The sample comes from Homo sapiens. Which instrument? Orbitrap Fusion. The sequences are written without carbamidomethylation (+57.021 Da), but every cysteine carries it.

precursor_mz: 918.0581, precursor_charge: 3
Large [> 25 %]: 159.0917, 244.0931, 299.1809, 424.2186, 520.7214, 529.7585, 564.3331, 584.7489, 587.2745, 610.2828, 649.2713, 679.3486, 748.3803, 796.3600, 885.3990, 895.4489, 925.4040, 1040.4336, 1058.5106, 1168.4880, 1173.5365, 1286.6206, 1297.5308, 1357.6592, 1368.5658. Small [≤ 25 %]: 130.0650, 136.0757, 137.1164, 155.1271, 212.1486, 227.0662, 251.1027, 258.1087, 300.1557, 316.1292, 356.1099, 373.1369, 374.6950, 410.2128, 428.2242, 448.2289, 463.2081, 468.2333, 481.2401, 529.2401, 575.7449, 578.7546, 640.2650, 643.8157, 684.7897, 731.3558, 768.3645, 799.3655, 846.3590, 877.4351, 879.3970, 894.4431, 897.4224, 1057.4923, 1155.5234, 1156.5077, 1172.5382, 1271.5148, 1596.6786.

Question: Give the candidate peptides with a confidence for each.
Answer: GR(+10)AEGEWEDQEALDYFS(ph)DK(+8)ESGK(+8)
Confidence: firm

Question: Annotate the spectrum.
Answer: 155.1271 is y1 +K(+8); 212.1486 is y2 +G; 299.1809 is y3 +S; 428.2242 is y4 +E; 564.3331 is y5 +K(+8); 846.3590 is y7 +S(ph)D; 578.7546 is y9++ +YF; 1271.5148 is y10 +D; 424.2186 is b4; 481.2401 is b5 +G; 610.2828 is b6 +E; 796.3600 is b7 +W; 925.4040 is b8 +E; 463.2081 is b8++; 1040.4336 is b9 +D; 520.7214 is b9++; 1168.4880 is b10 +Q; 584.7489 is b10++; 1297.5308 is b11 +E; 649.2713 is b11++; 1368.5658 is b12 +A; 684.7897 is b12++; 1596.6786 is b14 +LD; 137.1164 is y1-H2O; 410.2128 is y4-H2O; 748.3803 is y7-H3PO4; 374.6950 is y7-H3PO4++; 895.4489 is y8-H3PO4; 448.2289 is y8-H3PO4++; 1058.5106 is y9-H3PO4; 529.7585 is y9-H3PO4++; 1173.5365 is y10-H3PO4; 587.2745 is y10-H3PO4++; 1286.6206 is y11-H3PO4; 643.8157 is y11-H3PO4++; 1357.6592 is y12-H3PO4; 575.7449 is b10-H2O++; 640.2650 is b11-H2O++; 768.3645 is a7; 897.4224 is a8; 885.3990 is parent-H3PO4+++; 244.0931 is internal DQ; 258.1087 is internal QE; 300.1557 is internal ALD; 316.1292 is internal EW; 373.1369 is internal EDQ; 136.0757 is immonium Y; 159.0917 is immonium W

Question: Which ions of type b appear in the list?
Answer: b4, b5, b6, b7, b8, b9, b10, b11, b12 and b14.